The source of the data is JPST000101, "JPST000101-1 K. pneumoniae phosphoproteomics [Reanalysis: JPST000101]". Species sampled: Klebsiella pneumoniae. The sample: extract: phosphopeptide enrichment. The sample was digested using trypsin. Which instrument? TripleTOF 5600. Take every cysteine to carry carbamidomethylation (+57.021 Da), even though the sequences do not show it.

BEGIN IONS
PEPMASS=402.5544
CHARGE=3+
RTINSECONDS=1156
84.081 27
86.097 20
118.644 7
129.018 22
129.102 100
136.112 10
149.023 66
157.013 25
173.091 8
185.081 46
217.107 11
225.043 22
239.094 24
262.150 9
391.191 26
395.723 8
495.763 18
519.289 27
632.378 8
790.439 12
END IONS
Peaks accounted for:
262.150 y2
391.191 y3
519.289 y4
790.439 y7
395.723 y7²⁺
495.763 y9²⁺
84.081 Imm-K-NH3
86.097 Imm-L/I
Match: SKAESALKESR
Probability: 99%
Mods: none
Error: +0.2 ppm
Explained intensity: 30%
Cleavages seen: 5 of 10
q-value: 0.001
Precursor neutral mass: 1204.641 Da